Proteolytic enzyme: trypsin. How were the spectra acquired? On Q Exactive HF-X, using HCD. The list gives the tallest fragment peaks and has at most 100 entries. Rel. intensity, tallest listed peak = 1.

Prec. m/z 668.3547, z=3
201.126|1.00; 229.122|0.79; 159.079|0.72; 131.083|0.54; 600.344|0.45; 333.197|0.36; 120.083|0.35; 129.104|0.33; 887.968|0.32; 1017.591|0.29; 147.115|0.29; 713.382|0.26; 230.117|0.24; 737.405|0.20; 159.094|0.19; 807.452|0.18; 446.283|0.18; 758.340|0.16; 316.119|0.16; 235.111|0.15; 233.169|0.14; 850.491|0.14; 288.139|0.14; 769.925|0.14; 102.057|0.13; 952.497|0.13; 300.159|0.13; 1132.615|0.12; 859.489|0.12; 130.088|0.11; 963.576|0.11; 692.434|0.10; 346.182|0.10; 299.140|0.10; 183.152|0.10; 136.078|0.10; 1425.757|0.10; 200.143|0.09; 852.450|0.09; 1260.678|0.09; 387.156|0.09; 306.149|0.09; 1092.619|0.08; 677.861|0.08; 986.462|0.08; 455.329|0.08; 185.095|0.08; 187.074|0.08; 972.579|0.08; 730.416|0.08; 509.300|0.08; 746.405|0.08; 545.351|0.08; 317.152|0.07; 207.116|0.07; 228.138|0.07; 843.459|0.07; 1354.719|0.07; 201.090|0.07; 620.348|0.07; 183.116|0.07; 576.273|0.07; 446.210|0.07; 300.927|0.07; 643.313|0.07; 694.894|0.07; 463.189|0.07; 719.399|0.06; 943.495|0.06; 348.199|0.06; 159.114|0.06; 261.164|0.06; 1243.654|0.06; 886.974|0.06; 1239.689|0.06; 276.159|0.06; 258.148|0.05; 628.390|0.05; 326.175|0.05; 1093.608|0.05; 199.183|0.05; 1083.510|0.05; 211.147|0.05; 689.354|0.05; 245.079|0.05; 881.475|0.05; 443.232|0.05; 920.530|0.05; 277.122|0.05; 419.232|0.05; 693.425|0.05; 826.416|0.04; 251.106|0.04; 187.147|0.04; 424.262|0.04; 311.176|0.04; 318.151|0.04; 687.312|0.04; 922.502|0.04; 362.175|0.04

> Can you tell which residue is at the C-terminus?
That is lysine (K).

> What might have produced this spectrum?
VEADEAKQDPLDFVLWK
Confidence: high

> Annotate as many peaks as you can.
- 102.057: immonium E
- 120.083: immonium F
- 129.104: y1-18
- 130.088: y1-17
- 147.115: y1
- 159.094: immonium W
- 201.126: a2
- 229.122: b2
- 300.159: b3
- 316.119: internal-EAD
- 326.175: internal-DPL
- 333.197: y2
- 362.175: internal-DFV
- 387.156: internal-ADEA
- 443.232: internal-AKQD
- 446.283: y3
- 509.300: y8^2
- 545.351: y4
- 694.894: y11^2
- 730.416: y12^2
- 807.452: y6
- 852.450: y14^2
- 887.968: y15^2
- 920.530: y7
- 952.497: y16^2
- 986.462: b9
- 1017.591: y8
- 1083.510: b10
- 1132.615: y9
- 1243.654: y10-17
- 1260.678: y10
Probably mixed in: SAASFIADFEILHPQVEK, charge 3, m/z 668.01; its peaks: b2 159.079, b3 230.117, y2 276.159, b4 317.152, y5 600.344, y6 737.405, y7 850.491, y8 963.576, y9 1092.619, y10 1239.689, y11 1354.719, y12 1425.757